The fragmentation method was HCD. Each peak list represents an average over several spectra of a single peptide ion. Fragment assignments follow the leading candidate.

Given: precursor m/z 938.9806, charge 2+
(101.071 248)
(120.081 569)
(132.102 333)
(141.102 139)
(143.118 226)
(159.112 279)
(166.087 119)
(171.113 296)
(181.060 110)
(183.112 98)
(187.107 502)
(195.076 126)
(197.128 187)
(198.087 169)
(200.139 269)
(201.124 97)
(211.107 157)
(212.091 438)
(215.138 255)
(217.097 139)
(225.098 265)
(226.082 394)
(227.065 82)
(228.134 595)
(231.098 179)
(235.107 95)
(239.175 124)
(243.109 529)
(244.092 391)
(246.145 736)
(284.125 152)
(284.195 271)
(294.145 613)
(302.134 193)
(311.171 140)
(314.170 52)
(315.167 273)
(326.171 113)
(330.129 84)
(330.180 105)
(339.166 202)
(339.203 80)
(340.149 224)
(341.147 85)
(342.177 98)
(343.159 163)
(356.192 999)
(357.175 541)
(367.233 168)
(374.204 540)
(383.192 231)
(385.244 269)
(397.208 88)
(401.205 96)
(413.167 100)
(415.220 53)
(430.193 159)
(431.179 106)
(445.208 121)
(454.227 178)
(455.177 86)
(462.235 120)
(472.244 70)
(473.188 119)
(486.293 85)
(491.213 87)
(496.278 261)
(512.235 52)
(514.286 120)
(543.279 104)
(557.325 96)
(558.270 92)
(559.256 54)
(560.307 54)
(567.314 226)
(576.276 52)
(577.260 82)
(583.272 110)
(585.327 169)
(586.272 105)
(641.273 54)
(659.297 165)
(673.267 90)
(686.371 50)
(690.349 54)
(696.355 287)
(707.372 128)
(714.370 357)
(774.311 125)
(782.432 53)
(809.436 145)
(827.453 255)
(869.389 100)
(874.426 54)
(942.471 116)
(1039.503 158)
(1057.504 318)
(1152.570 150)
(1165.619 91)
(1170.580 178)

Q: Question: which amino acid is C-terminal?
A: Leucine or isoleucine, written L/I.

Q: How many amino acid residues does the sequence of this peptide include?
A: 17 residues long.

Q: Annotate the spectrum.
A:
ion	m/z
y1 +L	132.102
y2 +N	246.145
y3 +Q	374.204
y5 +SV	560.307
y6 +F	707.372
b2 +GL	171.113
b3 +L	284.195
b4 +T	385.244
b5 +E	514.286
b6 +A	585.327
b7 +E	714.370
b8 +L	827.453
b9 +D	942.471
b10 +D	1057.504
b11 +I	1170.580
y2-H2O	228.134
y3-H2O	356.192
y3-NH3	357.175
y5-NH3	543.279
y6-NH3	690.349
b4-H2O	367.233
b5-H2O	496.278
b6-H2O	567.314
b7-H2O	696.355
b8-H2O	809.436
b10-H2O	1039.503
b11-H2O	1152.570
a2	143.118
a5	486.293
a6	557.325
a7	686.371
int TEA-H2O	284.125
int TEA	302.134
int AEL	314.170
int SVQ	315.167
int EAE	330.129
int VQN	342.177
int LTEA	415.220
int TEAE	431.179
int FSVQ	462.235
int ELDD	473.188
int DDIF	491.213
immonium Q	101.071
immonium F	120.081

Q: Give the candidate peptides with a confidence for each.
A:
1) GLLTEAELDDIFSVQNL 0.99